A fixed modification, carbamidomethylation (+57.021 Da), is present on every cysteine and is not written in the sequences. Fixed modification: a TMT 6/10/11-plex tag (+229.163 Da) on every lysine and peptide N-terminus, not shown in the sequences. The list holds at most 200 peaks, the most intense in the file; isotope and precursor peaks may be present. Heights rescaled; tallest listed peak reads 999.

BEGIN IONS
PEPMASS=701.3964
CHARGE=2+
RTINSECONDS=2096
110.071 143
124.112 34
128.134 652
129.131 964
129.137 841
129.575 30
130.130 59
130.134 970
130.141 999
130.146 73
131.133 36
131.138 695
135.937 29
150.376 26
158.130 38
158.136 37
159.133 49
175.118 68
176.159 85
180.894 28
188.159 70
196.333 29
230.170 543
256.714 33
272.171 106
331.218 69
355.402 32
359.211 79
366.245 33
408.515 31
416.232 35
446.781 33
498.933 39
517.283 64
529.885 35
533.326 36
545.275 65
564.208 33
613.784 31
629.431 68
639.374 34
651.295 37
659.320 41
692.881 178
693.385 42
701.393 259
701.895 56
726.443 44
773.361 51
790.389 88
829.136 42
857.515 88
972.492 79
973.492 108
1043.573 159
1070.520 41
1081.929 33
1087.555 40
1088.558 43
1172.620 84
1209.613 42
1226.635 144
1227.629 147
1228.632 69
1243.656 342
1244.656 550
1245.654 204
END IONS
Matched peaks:
128.134,reporter ion
129.131,reporter ion
129.137,reporter ion
130.130,reporter ion
130.134,reporter ion
130.141,reporter ion
130.146,reporter ion
131.133,reporter ion
131.138,reporter ion
175.118,y1
230.170,intact tag
272.171,y2
331.218,a1
359.211,b1
416.232,b2
517.283,a3
545.275,b3
629.431,y3
659.320,b4
692.881,parent-17(2+)
693.385,parent-17(2+)+i
701.393,parent(2+)
701.895,parent(2+)+i
726.443,y4-17
773.361,b5
857.515,y5
1043.573,y7
Best candidate: EGENNKPR, 0.99
Modifications: only the fixed ones
Elemental formula: C53[13C]8H102N16[15N]2O19
Calculated mass: 1400.7778 Da
Share of listed intensity explained: 70%
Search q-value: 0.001
Protein match: Chromobox protein homolog 5 (CBX5, P45973)
Species: Homo sapiens
Observed mass: 1400.778 Da

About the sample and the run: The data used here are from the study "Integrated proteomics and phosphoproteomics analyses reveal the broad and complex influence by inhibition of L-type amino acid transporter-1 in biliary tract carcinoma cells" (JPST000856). This one is from Homo sapiens. The sample: strain: KKU-100; material: biliary tract cancer cells; extract: whole proteome. The proteins had been digested by trypsin. Run on Q Exactive.